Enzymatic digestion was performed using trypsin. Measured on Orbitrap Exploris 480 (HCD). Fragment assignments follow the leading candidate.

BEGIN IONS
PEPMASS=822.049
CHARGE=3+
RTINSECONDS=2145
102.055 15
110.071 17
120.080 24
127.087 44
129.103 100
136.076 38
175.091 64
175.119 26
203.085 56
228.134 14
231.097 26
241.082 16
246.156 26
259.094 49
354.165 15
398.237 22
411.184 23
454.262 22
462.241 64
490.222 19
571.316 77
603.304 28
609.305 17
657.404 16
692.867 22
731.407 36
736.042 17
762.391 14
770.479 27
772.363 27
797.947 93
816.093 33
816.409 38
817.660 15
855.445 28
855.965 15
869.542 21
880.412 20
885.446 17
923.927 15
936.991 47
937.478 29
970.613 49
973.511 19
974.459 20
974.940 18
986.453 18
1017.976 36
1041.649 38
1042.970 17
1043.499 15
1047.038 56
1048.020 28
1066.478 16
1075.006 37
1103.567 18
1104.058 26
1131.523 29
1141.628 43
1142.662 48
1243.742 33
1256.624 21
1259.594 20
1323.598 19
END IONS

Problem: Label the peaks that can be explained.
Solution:
* 462.241 = y4
* 609.305 = y5 +F
* 772.363 = y6 +Y
* 885.446 = y7 +I
* 1131.523 = y9 +MD
* 1259.594 = y10 +K
* 880.412 = y14++
* 923.927 = y15++ +S
* 974.459 = y16++ +T
* 1017.976 = y17++ +S
* 1075.006 = y18++ +N
* 203.085 = b2 +AM
* 129.103 = y1-H2O
* 398.237 = y4-CH4SO
* 1066.478 = y18-NH3++
* 175.091 = a2
* 120.080 = imm F
* 136.076 = imm Y

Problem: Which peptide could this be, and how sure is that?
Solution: AMINSTSADQWKMDIYFPM[Oxidation]AK, probability 99%